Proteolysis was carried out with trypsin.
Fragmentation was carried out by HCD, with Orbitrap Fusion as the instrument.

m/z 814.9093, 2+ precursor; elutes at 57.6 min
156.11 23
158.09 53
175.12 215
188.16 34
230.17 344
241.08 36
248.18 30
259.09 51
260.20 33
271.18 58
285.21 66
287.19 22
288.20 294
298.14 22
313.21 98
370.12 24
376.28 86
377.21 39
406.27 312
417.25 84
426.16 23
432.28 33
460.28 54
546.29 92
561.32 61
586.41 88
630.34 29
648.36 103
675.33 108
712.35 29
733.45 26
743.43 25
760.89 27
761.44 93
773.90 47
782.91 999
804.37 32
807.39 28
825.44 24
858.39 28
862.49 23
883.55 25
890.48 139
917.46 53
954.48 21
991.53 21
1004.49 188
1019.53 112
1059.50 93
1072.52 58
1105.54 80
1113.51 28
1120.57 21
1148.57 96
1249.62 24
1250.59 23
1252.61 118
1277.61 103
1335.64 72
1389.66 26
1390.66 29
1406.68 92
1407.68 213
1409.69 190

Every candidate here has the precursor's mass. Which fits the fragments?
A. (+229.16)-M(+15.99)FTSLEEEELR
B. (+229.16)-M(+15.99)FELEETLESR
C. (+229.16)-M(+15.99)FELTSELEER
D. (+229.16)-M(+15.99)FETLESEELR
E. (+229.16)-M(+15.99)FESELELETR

A fits best. How many b and y ions does each candidate match? 14 for A, 4 for B, 7 for C, 7 for D and 4 for E.

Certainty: firm
Assignments:
782.91 → precursor-CH4SO++
230.17 → intact tag
288.20 → y2
175.12 → y1
1004.49 → y8
890.48 → b6-CH4SO
1252.61 → y10
1019.53 → b7-CH4SO
675.33 → y5
1277.61 → b9-CH4SO
648.36 → b4-CH4SO
1148.57 → b8-CH4SO
761.44 → b5-CH4SO
546.29 → y4
417.25 → y3
1105.54 → y9
561.32 → b3-CH4SO
271.18 → y2-NH3
460.28 → b2-CH4SO
158.09 → y1-NH3
917.46 → y7
377.21 → b1
804.37 → y6
712.35 → b4
825.44 → b5
954.48 → b6